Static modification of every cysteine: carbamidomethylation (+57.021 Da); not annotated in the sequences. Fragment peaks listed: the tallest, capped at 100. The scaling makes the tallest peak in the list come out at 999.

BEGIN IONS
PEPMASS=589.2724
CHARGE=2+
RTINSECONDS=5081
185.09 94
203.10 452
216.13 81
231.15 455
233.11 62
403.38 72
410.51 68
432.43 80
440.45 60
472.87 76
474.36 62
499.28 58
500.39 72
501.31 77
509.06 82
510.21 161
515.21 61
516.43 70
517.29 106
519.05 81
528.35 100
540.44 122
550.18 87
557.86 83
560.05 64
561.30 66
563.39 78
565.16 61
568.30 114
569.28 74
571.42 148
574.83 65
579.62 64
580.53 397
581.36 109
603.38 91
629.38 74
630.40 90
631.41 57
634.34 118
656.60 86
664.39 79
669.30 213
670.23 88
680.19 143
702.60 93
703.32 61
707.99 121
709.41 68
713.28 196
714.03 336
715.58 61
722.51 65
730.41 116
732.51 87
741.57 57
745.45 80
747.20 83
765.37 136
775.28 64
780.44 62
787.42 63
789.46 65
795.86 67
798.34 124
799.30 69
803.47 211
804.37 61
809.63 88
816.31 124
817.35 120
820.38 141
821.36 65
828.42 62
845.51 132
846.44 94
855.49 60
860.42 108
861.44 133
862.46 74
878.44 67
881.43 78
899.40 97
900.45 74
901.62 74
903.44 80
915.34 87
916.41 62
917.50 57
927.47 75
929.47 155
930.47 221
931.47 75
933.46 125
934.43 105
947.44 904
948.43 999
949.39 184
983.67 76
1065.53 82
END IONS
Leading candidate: TESDDLHTFL (0.99)
Mass error: +0.3 ppm | Explained intensity: 26% | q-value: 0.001 | From protein: Nuclear pore complex protein Nup214 (NUP214, P35658) | Neutral mass: 1176.530 Da | Residues whose order the peaks leave open: T1-E2, F9-L10
Peak identities:
947.44: y8+
231.15: b2+
203.10: a2+
580.53: parent-H2O++
929.47: y8-H2O+
798.34: b7+
860.42: y7+
517.29: y4+
899.40: b8+
630.40: y5+
745.45: y6+
881.43: b8-H2O+
799.30: b7+ iso1
780.44: b7-H2O+
499.28: y4-H2O+

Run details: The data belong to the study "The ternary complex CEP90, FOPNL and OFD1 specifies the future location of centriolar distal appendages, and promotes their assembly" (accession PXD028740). Biological source: Homo sapiens. Recorded for this sample: strain: HEK293 Flp-In T-REx; material: centrosome-nucleus complexes; extract: streptavidin pull-down (BioID). enzyme=trypsin. Tandem mass spectra were obtained on Orbitrap Fusion by means of CID fragmentation. Low-resolution MS/MS; allow 0.5 m/z on fragment masses.